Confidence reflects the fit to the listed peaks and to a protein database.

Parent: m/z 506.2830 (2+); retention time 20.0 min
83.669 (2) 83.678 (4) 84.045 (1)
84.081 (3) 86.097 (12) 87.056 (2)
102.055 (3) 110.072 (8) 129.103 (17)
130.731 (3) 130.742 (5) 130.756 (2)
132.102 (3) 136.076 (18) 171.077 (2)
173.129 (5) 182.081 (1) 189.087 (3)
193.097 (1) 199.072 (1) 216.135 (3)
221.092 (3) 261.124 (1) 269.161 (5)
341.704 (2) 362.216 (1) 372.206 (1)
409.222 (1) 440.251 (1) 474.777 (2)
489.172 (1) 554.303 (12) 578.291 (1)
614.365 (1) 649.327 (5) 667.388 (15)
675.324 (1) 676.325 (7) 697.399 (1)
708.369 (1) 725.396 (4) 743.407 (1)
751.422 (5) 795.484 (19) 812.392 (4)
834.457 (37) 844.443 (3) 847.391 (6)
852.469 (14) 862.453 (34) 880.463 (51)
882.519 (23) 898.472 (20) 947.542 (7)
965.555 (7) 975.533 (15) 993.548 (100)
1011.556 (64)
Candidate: ESKIREHL
ID confidence: 0.99
PTMs: none; Monoisotopic mass: 1010.5509 Da; Precursor mass error: +0.5 ppm; Intensity explained: 49%; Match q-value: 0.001; Organism: Homo sapiens
Fragment assignments:
m/z 132.10: y1
m/z 269.16: y2
m/z 554.30: y4
m/z 667.39: y5
m/z 795.48: y6
m/z 882.52: y7
m/z 614.37: b5
m/z 743.41: b6
m/z 372.21: b6++
m/z 880.46: b7
m/z 199.07: b2-H2O
m/z 440.25: b4-H2O
m/z 725.40: b6-H2O
m/z 862.45: b7-H2O
m/z 102.06: a1
m/z 189.09: a2
m/z 852.47: a7
m/z 1011.56: parent
m/z 84.05: immonium E-H2O
m/z 84.08: immonium K-NH3
m/z 86.10: immonium L/I
m/z 110.07: immonium H

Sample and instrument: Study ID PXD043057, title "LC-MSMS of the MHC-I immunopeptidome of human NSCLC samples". The sample analysed here came from Homo sapiens. Experimental condition: material: lung tumor tissue; clinical group: non-small cell lung carcinoma; extract: MHC class I immunoprecipitation (W6/32), eluted peptides. No protease was used to prepare these peptides. MS instrument: orbitrap.